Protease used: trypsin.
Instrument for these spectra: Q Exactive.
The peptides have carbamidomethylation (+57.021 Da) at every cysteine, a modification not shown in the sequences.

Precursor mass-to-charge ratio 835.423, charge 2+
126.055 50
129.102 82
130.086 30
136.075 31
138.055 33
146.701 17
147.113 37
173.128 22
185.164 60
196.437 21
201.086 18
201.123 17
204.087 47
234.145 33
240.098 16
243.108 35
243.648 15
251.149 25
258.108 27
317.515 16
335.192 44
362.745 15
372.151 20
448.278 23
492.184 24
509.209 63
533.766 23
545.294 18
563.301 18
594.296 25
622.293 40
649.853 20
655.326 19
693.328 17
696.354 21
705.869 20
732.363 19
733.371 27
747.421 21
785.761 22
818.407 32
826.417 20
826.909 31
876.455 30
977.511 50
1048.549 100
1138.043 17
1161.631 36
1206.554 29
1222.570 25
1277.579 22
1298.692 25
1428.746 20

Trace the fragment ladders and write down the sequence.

The precursor ion (m/z 835.423, charge 2+) has a neutral mass of 1668.831 Da.

y ladder, starting at 19.018 for water plus a proton, read from the C-terminus:
y1 147.113: +128.095 = K
y2 234.145: +87.032 = S
y3 335.192: +101.047 = T
y4 448.278: +113.086 = L/I
y5 563.301: +115.023 = D
y7 747.421: +184.120 = a gap (could be A + L/I, in either order)
y8 876.455: +129.034 = E
y9 977.511: +101.056 = T
y10 1048.549: +71.038 = A
y11 1161.631: +113.082 = L/I
y12 1298.692: +137.061 = H
Mass difference, last y ion to MH+: 371.15 = a stretch of undetermined residues

b-ion ladder, read starting at the N-terminus, from a single proton (1.007):
b2 243.108: +242.101 = a gap (could be N + Q, in either order)
b3 372.151: +129.043 = E
b4 509.209: +137.058 = H
b5 622.293: +113.084 = L/I
b6 693.328: +71.035 = A
b? 1222.570: +529.242 = a stretch of undetermined residues

Reading, N- to C-terminus: <gap 242.101>EHLATE<gap 184.120>DLTSK (unresolved stretches are given as masses). Read L as L or I.

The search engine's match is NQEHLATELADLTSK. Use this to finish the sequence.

242.101: NQ, 242.102 by calculation
184.120: LA, 184.121 by calculation
Calculated mass 1668.832 Da; observed 1668.831 Da.

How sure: 99%
What each peak is: y10 = 1048.549, y1-18 = 129.102, b4 = 509.209, y9 = 977.511, y3 = 335.192, b5 = 622.293, y1 = 147.113, y11 = 1161.631, b2 = 243.108, y2 = 234.145, prec-17^2 = 826.909, y8 = 876.455, y1-17 = 130.086, internal-QE = 258.108, internal-HL = 251.149, a5 = 594.296, b11 = 1222.570, y12 = 1298.692, b4-17 = 492.184, y4 = 448.278, y7 = 747.421, b3 = 372.151, prec-18^2 = 826.417, y12^2 = 649.853, y5-18 = 545.294, y5 = 563.301, b6 = 693.328, internal-QE-18 = 240.098